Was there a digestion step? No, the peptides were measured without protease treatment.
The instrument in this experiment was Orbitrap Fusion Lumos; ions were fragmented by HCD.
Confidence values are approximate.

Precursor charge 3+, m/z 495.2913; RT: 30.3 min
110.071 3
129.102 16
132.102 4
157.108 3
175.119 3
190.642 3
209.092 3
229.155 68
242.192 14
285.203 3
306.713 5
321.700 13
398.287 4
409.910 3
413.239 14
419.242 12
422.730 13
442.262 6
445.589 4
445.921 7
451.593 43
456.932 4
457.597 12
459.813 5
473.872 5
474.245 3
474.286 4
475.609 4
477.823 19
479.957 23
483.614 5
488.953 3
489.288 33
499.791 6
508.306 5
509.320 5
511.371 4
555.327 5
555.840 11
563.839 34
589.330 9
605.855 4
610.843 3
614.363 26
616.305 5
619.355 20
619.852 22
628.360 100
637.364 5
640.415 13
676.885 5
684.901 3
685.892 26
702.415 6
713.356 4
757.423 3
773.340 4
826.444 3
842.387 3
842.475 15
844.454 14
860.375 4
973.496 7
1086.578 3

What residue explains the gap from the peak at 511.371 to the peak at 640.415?
Spacing 129.044 -> glutamate (E), residue mass 129.043.

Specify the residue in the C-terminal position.
Leucine or isoleucine, L/I.

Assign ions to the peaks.
132.102 = y1; 229.155 = y2; 321.700 = y5 2+; 757.423 = y6; 844.454 = y7; 422.730 = y7 2+; 973.496 = y8; 1086.578 = y9; 285.203 = b2; 398.287 = b3; 511.371 = b4; 640.415 = b5; 842.475 = b7; 499.791 = b8 2+; 563.839 = b9 2+; 628.360 = b10 2+; 676.885 = b11 2+; 826.444 = y7-H2O; 190.642 = b3-H2O 2+; 555.327 = b9-NH3 2+; 619.355 = b10-H2O 2+; 619.852 = b10-NH3 2+; 489.288 = precursor-H2O 3+

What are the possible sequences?
- RKILESDRKEPL | 99%

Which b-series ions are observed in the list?
b2, b3, b4, b5, b7, b8, b9, b10 and b11.

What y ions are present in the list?
y1, y2, y5, y6, y7, y8 and y9.

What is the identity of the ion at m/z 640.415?
The signal at m/z 640.415 corresponds to b5, namely the first 5 residues (RKILE), charge 1+.